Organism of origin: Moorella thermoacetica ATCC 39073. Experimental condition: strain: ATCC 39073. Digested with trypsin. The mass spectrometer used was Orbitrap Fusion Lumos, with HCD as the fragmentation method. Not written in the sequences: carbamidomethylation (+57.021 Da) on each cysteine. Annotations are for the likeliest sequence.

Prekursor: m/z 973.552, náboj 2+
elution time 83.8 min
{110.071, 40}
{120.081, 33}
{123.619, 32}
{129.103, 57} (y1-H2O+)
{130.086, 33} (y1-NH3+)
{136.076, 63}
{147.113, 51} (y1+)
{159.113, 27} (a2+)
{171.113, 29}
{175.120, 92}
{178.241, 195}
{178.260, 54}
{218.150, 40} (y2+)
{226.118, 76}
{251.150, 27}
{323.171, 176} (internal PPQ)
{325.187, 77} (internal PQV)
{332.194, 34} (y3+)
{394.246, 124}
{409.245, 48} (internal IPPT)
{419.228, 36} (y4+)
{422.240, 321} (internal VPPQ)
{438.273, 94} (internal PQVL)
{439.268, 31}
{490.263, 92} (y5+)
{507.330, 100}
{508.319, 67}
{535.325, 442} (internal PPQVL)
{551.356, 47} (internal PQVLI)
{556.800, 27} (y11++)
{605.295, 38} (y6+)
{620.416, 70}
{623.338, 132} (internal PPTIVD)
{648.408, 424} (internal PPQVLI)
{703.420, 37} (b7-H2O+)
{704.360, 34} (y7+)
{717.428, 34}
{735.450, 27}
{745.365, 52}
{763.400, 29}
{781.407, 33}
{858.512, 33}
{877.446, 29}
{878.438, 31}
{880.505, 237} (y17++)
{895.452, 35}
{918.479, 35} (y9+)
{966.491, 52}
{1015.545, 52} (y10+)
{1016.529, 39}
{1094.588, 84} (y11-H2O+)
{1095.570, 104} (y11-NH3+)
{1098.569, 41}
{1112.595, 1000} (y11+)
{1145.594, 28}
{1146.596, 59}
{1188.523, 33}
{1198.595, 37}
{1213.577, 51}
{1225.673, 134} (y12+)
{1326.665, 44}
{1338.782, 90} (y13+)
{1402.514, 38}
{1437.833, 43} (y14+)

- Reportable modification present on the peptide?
  No modifications to list.

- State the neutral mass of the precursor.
  The value is 1945.089 Da, the product of (m/z − 1.00728) and 2.

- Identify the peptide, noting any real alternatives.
  SVPPQVLIPPTIVDASNAK
ID confidence: 0.99
Alternatives: none in contention